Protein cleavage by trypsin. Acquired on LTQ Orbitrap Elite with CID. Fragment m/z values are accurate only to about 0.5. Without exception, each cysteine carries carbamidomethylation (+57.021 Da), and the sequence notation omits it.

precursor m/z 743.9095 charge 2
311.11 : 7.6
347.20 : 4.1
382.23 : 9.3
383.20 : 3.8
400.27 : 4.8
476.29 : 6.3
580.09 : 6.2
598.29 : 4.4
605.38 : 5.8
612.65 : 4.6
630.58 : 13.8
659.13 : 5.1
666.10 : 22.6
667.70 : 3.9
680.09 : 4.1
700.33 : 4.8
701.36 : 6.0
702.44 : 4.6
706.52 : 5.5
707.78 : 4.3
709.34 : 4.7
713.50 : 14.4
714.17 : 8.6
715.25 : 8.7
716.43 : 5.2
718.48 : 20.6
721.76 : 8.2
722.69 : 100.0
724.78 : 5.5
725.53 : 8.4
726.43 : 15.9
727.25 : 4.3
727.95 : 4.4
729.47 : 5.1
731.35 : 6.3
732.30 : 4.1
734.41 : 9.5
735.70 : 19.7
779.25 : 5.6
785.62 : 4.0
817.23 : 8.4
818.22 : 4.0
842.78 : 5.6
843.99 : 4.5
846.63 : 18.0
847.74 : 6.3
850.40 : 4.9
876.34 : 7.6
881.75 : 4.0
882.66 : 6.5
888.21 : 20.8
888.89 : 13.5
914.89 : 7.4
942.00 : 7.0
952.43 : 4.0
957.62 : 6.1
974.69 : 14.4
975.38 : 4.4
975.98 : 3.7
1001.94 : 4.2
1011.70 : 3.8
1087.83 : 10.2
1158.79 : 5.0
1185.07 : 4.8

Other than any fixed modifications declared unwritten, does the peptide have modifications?
Yes, report carbamylation on the N-terminus.

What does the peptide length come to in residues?
Residue count: 13.

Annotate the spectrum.
347.20 [y3 +AEK]; 476.29 [y4 +E]; 605.38 [y5 +E]; 718.48 [y6 +L]; 846.63 [y7 +K]; 974.69 [y8 +Q]; 1087.83 [y9 +L]; 1158.79 [y10 +A]; 580.09 [y10++]; 630.58 [y11++ +T]; 666.10 [y12++ +A]; 400.27 [b4]; 882.66 [b8]; 1011.70 [b9 +E]; 957.62 [y8-NH3]; 382.23 [b4-H2O]; 847.74 [y7 M+1]

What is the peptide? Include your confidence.
(+43.01)-LATALQKLEEAEK (high)

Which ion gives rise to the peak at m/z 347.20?
At m/z 347.20 the ion is y3, which denotes the last 3 residues (AEK), charge 1+.

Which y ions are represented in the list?
y3, y4, y5, y6, y7, y8, y9, y10, y11 and y12.

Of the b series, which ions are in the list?
b4, b8 and b9.

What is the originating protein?
Tropomyosin beta chain (Tpm2, P58774), residues 106 to 118 (not unique: other genes encoding it, 3).